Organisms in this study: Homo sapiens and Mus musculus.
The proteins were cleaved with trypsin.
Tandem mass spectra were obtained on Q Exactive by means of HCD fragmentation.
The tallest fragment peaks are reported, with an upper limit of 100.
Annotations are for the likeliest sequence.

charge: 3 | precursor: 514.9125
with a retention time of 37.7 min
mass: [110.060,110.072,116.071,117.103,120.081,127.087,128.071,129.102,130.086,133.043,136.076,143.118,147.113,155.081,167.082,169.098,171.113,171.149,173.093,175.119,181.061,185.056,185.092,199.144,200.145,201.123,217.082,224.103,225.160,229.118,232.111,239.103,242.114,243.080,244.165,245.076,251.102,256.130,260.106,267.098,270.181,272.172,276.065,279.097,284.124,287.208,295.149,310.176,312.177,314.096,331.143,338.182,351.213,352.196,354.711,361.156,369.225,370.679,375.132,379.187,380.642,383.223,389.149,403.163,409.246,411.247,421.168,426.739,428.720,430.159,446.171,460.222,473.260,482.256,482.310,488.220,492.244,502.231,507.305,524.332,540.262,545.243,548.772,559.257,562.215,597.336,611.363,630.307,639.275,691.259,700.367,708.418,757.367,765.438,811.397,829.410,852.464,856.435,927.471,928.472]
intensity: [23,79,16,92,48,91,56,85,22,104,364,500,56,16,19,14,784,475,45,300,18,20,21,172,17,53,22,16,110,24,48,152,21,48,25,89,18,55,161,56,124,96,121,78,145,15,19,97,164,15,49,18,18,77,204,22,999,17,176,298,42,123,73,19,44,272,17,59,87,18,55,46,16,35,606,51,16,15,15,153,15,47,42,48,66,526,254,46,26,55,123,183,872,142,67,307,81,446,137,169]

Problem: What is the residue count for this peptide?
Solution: The peptide is 13 residues long.

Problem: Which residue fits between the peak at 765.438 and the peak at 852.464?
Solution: They sit 87.026 apart, and that matches serine (S) (residue mass 87.032).

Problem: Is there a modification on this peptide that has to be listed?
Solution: Yes. The peptide carries the following: an acetaldehyde adduct on the N-terminus.

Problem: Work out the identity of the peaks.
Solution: 175.119 is y_1 +R, 312.177 is y_2 +H, 411.247 is y_3 +V, 524.332 is y_4 +I, 611.363 is y_5 +S, 708.418 is y_6 +P, 354.711 is y_6²⁺, 765.438 is y_7 +G, 383.223 is y_7²⁺, 852.464 is y_8 +S, 426.739 is y_8²⁺, 548.772 is y_10²⁺ +DE, 630.307 is y_11²⁺ +Y, 155.081 is b_1 +[+26.0157]-Q, 284.124 is b_2 +E, 562.215 is b_4 +YD, 691.259 is b_5 +E, 295.149 is y_2-NH3, 507.305 is y_4-NH3, 482.256 is y_9-H2O²⁺, 540.262 is y_10-NH3²⁺, 267.098 is b_2-NH3, 430.159 is b_3-NH3, 127.087 is a_1, 256.130 is a_2, 224.103 is internal SGP-H2O, 242.114 is internal SGP, 110.072 is Imm-H, 136.076 is Imm-Y

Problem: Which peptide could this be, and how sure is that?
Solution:
* [+26.0157]-QEYDESGPSIVHR (0.90)

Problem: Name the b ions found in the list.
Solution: b1, b2, b4 and b5.

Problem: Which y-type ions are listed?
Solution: y1, y2, y3, y4, y5, y6, y7, y8, y10 and y11.